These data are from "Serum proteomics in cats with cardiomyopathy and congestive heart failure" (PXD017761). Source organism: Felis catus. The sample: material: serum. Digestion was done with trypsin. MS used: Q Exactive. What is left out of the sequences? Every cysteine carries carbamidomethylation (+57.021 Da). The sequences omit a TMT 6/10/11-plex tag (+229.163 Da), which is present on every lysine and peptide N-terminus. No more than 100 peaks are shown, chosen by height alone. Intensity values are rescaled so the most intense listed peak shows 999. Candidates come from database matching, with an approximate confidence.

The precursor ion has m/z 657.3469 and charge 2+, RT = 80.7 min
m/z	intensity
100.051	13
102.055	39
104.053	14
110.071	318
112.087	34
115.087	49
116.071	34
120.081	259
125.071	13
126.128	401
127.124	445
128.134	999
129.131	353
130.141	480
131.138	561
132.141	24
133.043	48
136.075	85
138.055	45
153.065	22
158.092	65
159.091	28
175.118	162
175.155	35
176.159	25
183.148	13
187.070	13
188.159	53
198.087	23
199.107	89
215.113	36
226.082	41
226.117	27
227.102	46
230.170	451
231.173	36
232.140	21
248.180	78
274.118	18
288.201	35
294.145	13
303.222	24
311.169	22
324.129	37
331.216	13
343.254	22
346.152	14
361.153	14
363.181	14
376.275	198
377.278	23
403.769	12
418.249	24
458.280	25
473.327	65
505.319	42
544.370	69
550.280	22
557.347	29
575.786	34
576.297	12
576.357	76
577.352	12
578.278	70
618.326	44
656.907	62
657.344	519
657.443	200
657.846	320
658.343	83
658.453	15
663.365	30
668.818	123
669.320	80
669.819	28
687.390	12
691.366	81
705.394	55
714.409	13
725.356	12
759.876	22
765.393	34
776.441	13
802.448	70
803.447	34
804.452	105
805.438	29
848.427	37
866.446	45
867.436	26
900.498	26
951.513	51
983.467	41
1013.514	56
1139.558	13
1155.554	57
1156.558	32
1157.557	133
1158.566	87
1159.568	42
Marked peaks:
y1 +R 175.118
y2 +G 232.140
y3 +M 363.181
y8 983.467
b1 +T 331.216
b2 +S 418.249
b3 +C 578.278
b4 +L 691.366
b5 +L 804.452
b6 +F 951.513
b8 +MG 1139.558
y1-NH3 158.092
y2-NH3 215.113
y3-NH3 346.152
a1 303.222
a3 550.280
a4 663.365
precursor 2+ 657.344
internal SCL 361.153
immonium M 104.053
immonium R-NH3 112.087
immonium F 120.081
immonium C(cam) 133.043
intact tag 230.170
reporter ion 126.128
reporter ion 127.124
reporter ion 128.134
reporter ion 129.131
reporter ion 130.141
reporter ion 131.138
reporter ion isotope 132.141
intact tag isotope 231.173
precursor 2+ isotope 657.846
precursor 2+ 2nd isotope 658.343
Plausible peptides:
#1 TSCLLFMGR (near certain, 99%)
Monoisotopic mass: 1312.6835 Da
Precursor error: -3.2 ppm
Share of listed intensity explained: 64%
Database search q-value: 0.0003
Order taken from the database: none